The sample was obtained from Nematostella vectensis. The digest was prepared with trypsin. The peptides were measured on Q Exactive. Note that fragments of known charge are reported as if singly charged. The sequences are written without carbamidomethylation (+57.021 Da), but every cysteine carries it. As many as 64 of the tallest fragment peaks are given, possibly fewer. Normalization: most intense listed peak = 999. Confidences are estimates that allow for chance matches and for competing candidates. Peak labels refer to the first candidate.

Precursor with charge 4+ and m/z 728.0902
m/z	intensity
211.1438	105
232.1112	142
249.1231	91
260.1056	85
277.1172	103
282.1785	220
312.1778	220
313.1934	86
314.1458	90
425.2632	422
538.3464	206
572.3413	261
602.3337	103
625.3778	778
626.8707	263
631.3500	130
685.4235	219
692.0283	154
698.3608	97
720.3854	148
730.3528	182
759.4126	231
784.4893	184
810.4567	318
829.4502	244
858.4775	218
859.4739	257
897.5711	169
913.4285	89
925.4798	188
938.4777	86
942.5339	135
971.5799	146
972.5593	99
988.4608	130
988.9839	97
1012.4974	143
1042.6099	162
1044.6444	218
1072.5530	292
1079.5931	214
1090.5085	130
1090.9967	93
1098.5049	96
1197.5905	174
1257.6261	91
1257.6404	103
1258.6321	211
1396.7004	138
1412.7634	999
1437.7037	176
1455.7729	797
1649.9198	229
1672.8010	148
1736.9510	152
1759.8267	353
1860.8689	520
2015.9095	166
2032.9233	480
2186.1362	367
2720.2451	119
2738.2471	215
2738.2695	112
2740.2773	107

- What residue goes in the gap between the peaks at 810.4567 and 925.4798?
  The gap equals 115.0231 and corresponds to aspartate (D), which has a residue mass of 115.0269.

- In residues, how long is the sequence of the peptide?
  It has 25 residues.

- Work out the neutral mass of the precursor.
  The calculation (m/z − 1.00728) × 4 returns 2908.332 Da.

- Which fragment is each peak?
  - y(2), 312.1778
- y(5)^2+, 313.1934
- y(3), 425.2632
- y(4), 538.3464
- y(5), 625.3778
- b(7), 730.3528
- y(7), 810.4567
- y(23)^3+, 913.4285
- y(8), 925.4798
- y(16)^2+, 988.4608
- y(9), 1072.5530
- y(18)^2+, 1090.5085
- y(10), 1258.6321
- y(13), 1672.8010
- y(14), 1759.8267
- y(15), 1860.8689
- y(17)-NH3, 2015.9095
- y(17), 2032.9233
- y(23)-H2O, 2720.2451
- y(23), 2738.2695

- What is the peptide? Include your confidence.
  - NGPGKFEFGDTSYNHWFDGQSLLHR - 99%

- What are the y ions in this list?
  y2, y3, y4, y5, y7, y8, y9, y10, y13, y14, y15, y16, y17, y18 and y23.

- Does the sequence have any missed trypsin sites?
  The missed-cleavage count is 1, with no cut after K5.